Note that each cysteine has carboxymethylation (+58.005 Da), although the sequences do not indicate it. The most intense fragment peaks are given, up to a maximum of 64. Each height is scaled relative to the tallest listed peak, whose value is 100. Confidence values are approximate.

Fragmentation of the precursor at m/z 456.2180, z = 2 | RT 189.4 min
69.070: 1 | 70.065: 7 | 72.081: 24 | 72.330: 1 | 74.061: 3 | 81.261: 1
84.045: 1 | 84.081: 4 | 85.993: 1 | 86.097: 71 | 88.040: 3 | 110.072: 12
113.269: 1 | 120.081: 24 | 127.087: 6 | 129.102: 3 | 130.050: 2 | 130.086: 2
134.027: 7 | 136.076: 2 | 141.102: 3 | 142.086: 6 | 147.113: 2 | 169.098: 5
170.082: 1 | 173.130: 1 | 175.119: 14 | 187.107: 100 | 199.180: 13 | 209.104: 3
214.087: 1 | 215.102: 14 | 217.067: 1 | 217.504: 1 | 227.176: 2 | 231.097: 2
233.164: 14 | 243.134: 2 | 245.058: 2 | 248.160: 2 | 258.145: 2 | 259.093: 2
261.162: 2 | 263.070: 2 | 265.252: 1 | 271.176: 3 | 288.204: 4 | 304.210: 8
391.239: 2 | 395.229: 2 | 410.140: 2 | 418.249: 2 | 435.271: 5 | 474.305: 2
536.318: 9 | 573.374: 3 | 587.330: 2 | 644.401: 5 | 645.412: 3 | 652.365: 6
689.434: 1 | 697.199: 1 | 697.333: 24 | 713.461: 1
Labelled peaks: 187.107 [a2], 86.097 [imm(L/I)], 120.081 [imm(F)], 697.333 [y5], 72.081 [imm(V)], 215.102 [b2], 175.119 [y1], 233.164 [internal-FL-CO], 536.318 [y4], 435.271 [y3], 288.204 [y2], 88.040 [a1], 74.061 [imm(T)], 271.176 [y2-NH3], 261.162 [internal-FL], 263.070 [internal-CT], 245.058 [internal-CT-H2O], 418.249 [y3-NH3], 410.140 [internal-CTF]
Suggested sequence: DVCTFLR, 98%
Mods: only the fixed ones | Molecular formula: C39H62N10O13S | Explained intensity: 70% | Backbone bonds with an ion: 5 of 6 | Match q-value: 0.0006 | From protein: Cytochrome c1, heme protein, mitochondrial (CYC1, F7HJT0) | Location: 269-275 | Precursor neutral mass: 910.421 Da | Order not fixed by the main ion series: D1-V2

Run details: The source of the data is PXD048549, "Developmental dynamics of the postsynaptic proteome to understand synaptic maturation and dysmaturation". The study's record names Callithrix jacchus and Mus musculus. Sample details: health: normal; time: adult; extract: postsynaptic density fraction. Proteins were subjected to digestion with trypsin. These are HCD spectra acquired on Q Exactive HF-X.